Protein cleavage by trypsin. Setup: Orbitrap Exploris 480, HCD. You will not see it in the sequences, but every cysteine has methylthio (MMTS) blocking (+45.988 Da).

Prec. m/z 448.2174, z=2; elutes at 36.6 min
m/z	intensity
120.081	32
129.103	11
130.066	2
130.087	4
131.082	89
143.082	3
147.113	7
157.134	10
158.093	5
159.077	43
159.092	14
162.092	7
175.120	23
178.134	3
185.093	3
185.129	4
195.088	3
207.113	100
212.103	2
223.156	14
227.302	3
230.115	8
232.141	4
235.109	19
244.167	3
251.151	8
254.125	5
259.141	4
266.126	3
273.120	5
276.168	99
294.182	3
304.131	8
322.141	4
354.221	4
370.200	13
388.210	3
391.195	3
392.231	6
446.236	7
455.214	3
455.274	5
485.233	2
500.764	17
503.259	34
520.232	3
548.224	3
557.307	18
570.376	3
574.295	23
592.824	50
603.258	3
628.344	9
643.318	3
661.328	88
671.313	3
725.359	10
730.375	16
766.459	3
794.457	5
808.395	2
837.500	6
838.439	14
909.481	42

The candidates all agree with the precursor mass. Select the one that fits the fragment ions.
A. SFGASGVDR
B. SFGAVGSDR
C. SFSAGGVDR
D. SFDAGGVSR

Option: C; peptide: SFSAGGVDR. Count of matched b and y ions: 5 for A, 4 for B, 8 for C and 4 for D.

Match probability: 99%
Identified fragments:
120.081  imm F
158.093  y1-NH3
175.120  y1
207.113  a2
235.109  b2
273.120  y2-NH3
304.131  b3-H2O
322.141  b3
446.236  y4
503.259  y5
574.295  y6
643.318  y7-H2O
661.328  y7
808.395  y8